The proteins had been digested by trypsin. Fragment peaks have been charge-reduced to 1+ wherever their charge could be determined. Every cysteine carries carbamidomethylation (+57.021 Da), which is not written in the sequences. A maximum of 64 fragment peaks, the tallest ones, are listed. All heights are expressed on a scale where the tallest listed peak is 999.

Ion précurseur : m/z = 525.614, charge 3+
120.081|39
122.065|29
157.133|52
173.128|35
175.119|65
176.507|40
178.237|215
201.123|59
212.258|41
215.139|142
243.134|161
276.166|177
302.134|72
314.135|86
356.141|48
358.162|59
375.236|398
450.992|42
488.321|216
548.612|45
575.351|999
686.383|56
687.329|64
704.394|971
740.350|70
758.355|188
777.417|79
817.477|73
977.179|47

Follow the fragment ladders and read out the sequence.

Neutral mass 1573.820 Da (precursor m/z 525.614, 3+).

The y ions, taken from the C-terminus, build up from water plus a proton (19.018):
y1 175.119: +156.101 = R
y2 276.166: +101.047 = T
y3 375.236: +99.070 = V
y4 488.321: +113.085 = L/I
y5 575.351: +87.030 = S
y6 704.394: +129.043 = E
y7 817.477: +113.083 = L/I
Last y ion to whole peptide (MH+): 757.35 = a gap, left open

In the b series, reading runs from the N-terminus and begins at a proton (1.007):
b2 243.134: +242.127 = a gap, perhaps E + L/I, or K + N
b3 358.162: +115.028 = D
b? 687.329: +329.167 = a gap, left open
b? 758.355: +71.026 = A

The steps fix [gap 242.127]D[gap 329.167]ALESLVTR, where a mass stands for residues that they leave open. Read L as L or I.

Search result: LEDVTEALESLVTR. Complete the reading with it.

LE weighs 242.127, for the gap of 242.127.
VTE weighs 329.159, for the gap of 329.167.
The whole peptide comes to 1573.820 Da, against 1573.820 measured.

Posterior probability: 0.99
Peak annotations:
- y1, 175.119
- y2, 276.166
- y3, 375.236
- y4, 488.321
- y5, 575.351
- y6, 704.394
- y7, 817.477
- b2, 243.134
- b3, 358.162
- b6, 687.329
- b7, 758.355
- y6-H2O, 686.383
- b7-H2O, 740.350
- a2, 215.139
- internal VT-CO, 173.128
- internal VT, 201.123
- internal TEA, 302.134